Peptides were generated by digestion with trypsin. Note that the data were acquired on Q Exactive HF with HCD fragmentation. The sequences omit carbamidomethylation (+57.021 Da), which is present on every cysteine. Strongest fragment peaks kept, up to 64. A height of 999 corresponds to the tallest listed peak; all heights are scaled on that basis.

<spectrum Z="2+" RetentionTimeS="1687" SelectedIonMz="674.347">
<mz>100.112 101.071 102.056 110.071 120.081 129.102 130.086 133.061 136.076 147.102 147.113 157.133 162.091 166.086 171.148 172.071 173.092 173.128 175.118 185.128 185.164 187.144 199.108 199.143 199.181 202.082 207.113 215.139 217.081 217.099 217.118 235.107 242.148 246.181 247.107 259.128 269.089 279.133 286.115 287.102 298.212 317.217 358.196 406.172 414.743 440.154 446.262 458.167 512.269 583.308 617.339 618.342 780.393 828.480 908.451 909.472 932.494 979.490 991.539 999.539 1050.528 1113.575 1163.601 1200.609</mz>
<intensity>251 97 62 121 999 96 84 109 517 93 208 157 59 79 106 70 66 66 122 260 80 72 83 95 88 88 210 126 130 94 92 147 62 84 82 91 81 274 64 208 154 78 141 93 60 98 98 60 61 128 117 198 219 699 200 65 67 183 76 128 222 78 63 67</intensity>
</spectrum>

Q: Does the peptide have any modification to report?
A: None to report.

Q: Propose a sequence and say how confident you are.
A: FSNGNPLTAEAVK
Confidence: 0.99

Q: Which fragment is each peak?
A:
102.056 imm E
120.081 imm F
129.102 y1-H2O
130.086 y1-NH3
147.113 y1
207.113 a2
217.099 b2-H2O
235.107 b2
246.181 y2
286.115 int. NGN
317.217 y3
406.172 b4
414.743 y8^2
446.262 y4
512.269 int. PLTAE
583.308 int. PLTAEA
618.342 y6
828.480 y8
999.539 y10
1113.575 y11
1200.609 y12

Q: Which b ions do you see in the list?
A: b2 and b4.

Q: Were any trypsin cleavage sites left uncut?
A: No, none.

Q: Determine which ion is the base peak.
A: At m/z 120.081: imm F, corresponding to the immonium ion of phenylalanine.